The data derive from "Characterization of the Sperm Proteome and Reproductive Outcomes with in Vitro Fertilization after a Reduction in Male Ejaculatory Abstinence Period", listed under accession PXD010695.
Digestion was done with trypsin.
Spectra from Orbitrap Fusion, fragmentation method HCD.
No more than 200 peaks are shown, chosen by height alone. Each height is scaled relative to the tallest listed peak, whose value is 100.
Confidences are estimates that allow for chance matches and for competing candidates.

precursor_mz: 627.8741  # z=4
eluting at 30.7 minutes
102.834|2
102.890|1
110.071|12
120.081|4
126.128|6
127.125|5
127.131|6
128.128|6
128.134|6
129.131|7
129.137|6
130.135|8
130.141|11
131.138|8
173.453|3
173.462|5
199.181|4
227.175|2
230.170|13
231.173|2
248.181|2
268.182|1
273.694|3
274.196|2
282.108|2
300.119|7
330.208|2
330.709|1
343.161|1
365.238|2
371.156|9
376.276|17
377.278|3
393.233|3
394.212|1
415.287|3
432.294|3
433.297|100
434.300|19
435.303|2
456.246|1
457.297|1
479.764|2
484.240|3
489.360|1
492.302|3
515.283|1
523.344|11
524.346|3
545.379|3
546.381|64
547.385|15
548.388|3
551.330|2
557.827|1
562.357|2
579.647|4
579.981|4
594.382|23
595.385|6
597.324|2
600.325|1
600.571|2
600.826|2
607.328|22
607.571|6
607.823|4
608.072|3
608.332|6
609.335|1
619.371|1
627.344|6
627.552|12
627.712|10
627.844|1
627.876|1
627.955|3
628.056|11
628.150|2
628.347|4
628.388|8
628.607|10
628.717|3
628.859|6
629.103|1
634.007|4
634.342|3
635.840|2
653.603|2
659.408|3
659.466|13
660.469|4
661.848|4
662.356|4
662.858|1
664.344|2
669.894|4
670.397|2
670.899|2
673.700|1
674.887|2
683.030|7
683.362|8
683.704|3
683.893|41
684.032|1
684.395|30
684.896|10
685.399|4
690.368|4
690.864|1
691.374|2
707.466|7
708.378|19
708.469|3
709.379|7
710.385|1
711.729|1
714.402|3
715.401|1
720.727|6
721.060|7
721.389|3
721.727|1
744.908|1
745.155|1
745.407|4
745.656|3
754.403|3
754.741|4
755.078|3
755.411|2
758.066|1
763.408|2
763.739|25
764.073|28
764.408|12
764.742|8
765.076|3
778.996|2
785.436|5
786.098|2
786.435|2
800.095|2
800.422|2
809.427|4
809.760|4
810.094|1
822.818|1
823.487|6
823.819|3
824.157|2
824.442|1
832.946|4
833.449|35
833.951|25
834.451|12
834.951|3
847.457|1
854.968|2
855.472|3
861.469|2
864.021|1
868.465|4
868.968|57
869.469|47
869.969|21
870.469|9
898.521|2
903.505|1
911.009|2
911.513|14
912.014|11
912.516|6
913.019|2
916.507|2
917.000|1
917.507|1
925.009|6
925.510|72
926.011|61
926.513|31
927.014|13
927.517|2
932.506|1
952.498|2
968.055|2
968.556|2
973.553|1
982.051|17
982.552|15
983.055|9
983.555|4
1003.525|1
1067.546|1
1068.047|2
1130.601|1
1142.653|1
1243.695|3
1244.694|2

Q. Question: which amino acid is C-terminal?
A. K (lysine).

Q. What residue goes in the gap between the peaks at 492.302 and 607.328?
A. A difference of 115.026 is observed; it matches aspartate (D), residue mass 115.027.

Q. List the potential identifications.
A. [TMT6plex]-YVDTPFGK[TMT6plex]PSDALILGK[TMT6plex]
Assignment confidence: 0.99

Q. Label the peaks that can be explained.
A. y1 at 376.276, y2 at 433.297, y3 at 546.381, y3++ at 273.694, y4 at 659.466, y11++ at 778.996, b1 at 393.233, b2 at 492.302, b3 at 607.328, b4 at 708.378, b6 at 952.498, b8++ at 683.893, b11++ at 833.449, b12++ at 868.968, b13++ at 925.510, b14++ at 982.051, y2-H2O at 415.287, b4-H2O at 690.368, b8-H2O++ at 674.887, b11-H2O++ at 824.442, b13-H2O++ at 916.507, a1 at 365.238, p++++ at 627.876, int LI-CO at 199.181, int LI at 227.175, int PSD-H2O at 282.108, int PSD at 300.119, int PSDA at 371.156, int PSDAL at 484.240, int FGK[TMT6plex] at 562.357, int PSDALI at 597.324, int PFGK[TMT6plex] at 659.408, imm. F at 120.081, tag ion at 230.170, tag reporter at 126.128, tag reporter at 127.125, tag reporter at 127.131, tag reporter at 128.128, tag reporter at 128.134, tag reporter at 129.131, tag reporter at 129.137, tag reporter at 130.135, tag reporter at 130.141, tag reporter at 131.138, tag ion 13C at 231.173, y3++ 13C at 274.196, y1 13C at 377.278, y2 13C at 434.300, y2 13C2 at 435.303, y3 13C at 547.385, y3 13C2 at 548.388, y4 13C at 660.469, b8++ 13C at 684.395, b8++ 13C2 at 684.896, b8++ 13C3 at 685.399, b4-H2O 13C at 691.374, b4 13C at 709.379, b4 13C2 at 710.385, b11++ 13C at 833.951, b11++ 13C2 at 834.451, b11++ 13C3 at 834.951, b12++ 13C at 869.469, b12++ 13C2 at 869.969, b12++ 13C3 at 870.469, b13-H2O++ 13C at 917.000, b13-H2O++ 13C2 at 917.507, b13++ 13C at 926.011, b13++ 13C2 at 926.513, b13++ 13C3 at 927.014, b14++ 13C at 982.552, b14++ 13C2 at 983.055, b14++ 13C3 at 983.555

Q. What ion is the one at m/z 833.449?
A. The identity of the m/z 833.449 peak is b11++: the first 11 residues (YVDTPFGKPSD), charge 2+.

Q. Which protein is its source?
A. S-methyl-5'-thioadenosine phosphorylase (MTAP, Q13126), residues 33 to 49.

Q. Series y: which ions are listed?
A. y1, y2, y3, y4 and y11.